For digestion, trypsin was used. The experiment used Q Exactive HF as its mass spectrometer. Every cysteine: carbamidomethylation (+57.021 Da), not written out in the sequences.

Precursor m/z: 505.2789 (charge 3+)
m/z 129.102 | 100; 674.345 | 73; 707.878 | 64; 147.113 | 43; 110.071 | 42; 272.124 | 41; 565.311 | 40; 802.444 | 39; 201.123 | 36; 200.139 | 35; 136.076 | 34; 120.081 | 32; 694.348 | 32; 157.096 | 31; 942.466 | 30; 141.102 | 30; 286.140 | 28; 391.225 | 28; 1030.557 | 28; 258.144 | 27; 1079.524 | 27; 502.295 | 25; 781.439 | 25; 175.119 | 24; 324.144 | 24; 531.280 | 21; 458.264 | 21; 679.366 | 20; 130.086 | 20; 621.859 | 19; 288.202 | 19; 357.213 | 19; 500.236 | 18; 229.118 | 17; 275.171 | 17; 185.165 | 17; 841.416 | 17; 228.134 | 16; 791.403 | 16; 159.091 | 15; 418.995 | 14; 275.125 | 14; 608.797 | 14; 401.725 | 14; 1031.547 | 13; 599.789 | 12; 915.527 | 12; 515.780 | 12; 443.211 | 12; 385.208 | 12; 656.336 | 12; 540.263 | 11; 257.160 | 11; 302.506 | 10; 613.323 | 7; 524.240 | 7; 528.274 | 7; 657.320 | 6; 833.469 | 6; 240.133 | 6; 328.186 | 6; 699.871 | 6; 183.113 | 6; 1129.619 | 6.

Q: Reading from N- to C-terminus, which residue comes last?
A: That is lysine (K).

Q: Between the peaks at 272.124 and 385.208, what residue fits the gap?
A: Here the gap is 113.084, a match for leucine or isoleucine (L/I) with its residue mass of 113.084.

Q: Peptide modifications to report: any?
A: Yes (deamidation on N10).

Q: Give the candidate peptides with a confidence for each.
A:
#1 VGDIVDIKGN(deam)GAVQK [0.95]

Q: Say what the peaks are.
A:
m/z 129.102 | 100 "a2"; 674.345 | 73 "y7"; 707.878 | 64 "y14^2"; 147.113 | 43 "y1"; 110.071 | 42 "none"; 272.124 | 41 "b3"; 565.311 | 40 "y11^2"; 802.444 | 39 "y8"; 201.123 | 36 "internal DI-28"; 200.139 | 35 "internal VQ-28"; 136.076 | 34 "none"; 120.081 | 32 "none"; 694.348 | 32 "none"; 157.096 | 31 "b2"; 942.466 | 30 "none"; 141.102 | 30 "none"; 286.140 | 28 "internal GDI"; 391.225 | 28 "none"; 1030.557 | 28 "y10"; 258.144 | 27 "y2-17"; 1079.524 | 27 "none"; 502.295 | 25 "y5"; 781.439 | 25 "none"; 175.119 | 24 "none"; 324.144 | 24 "none"; 531.280 | 21 "none"; 458.264 | 21 "y9^2"; 679.366 | 20 "y13^2"; 130.086 | 20 "y1-17"; 621.859 | 19 "y12^2"; 288.202 | 19 "none"; 357.213 | 19 "y3-17"; 500.236 | 18 "none"; 229.118 | 17 "internal DI"; 275.171 | 17 "y2"; 185.165 | 17 "none"; 841.416 | 17 "none"; 228.134 | 16 "internal VQ"; 791.403 | 16 "none"; 159.091 | 15 "none"; 418.995 | 14 "none"; 275.125 | 14 "none"; 608.797 | 14 "none"; 401.725 | 14 "y8^2"; 1031.547 | 13 "none"; 599.789 | 12 "none"; 915.527 | 12 "y9"; 515.780 | 12 "y10^2"; 443.211 | 12 "internal DIVD"; 385.208 | 12 "b4"; 656.336 | 12 "none"; 540.263 | 11 "none"; 257.160 | 11 "y2-18"; 302.506 | 10 "none"; 613.323 | 7 "none"; 524.240 | 7 "none"; 528.274 | 7 "none"; 657.320 | 6 "y7-17"; 833.469 | 6 "none"; 240.133 | 6 "none"; 328.186 | 6 "internal DIV"; 699.871 | 6 "none"; 183.113 | 6 "none"; 1129.619 | 6 "y11".

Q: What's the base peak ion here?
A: What appears at m/z 129.102 is a2, namely the first 2 residues (VG), charge 1+, minus CO.

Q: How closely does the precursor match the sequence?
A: The calculated m/z equals 505.2789; accordingly, the error equals +0.1 ppm.